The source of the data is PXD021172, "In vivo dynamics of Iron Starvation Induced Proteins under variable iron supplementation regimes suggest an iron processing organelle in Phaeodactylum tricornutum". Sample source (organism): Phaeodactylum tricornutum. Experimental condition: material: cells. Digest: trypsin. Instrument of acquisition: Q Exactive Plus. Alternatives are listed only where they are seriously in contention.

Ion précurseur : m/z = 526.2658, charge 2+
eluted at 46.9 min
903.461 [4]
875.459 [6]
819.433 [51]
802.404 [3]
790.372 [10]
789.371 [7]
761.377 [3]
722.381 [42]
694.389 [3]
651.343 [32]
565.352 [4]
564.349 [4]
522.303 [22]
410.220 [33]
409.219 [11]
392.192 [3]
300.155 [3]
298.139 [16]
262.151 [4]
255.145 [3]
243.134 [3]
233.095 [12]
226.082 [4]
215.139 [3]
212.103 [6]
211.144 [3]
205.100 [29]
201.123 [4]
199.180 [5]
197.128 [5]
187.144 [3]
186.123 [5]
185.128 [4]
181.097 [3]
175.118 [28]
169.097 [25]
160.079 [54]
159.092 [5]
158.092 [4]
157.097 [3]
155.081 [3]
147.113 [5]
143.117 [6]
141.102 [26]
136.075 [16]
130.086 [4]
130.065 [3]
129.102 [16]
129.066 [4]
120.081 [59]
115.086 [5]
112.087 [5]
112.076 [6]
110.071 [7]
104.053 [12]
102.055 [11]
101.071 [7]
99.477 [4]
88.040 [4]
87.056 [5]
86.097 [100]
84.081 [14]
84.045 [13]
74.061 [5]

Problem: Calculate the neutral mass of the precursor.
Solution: Neutral mass: 1050.517 Da; formula: (m/z − 1.00728) × 2.

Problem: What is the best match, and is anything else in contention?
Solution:
#1 MTPAEIFSR (prob. 0.99)

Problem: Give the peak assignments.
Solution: y1 = 175.118 | y2 = 262.151 | y3 = 409.219 | y4 = 522.303 | y5 = 651.343 | y6 = 722.381 | y7 = 819.433 | y7(2+) = 410.220 | b2 = 233.095 | b7 = 790.372 | y1-17 = 158.092 | y3-17 = 392.192 | y7-17 = 802.404 | y8-17 = 903.461 | a2 = 205.100 | int(PA-28) = 141.102 | int(PA) = 169.097 | int(EI-28) = 215.139 | int(EI) = 243.134 | int(PAE) = 298.139 | imm T = 74.061 | imm E-18 = 84.045 | imm L/I = 86.097 | imm E = 102.055 | imm M = 104.053 | imm R-17 = 112.087 | imm F = 120.081

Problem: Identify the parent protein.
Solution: mitochondrial processing peptidase (PHATRDRAFT_20787, B7G150), residues 417 to 425.

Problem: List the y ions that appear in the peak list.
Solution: y1, y2, y3, y4, y5, y6 and y7.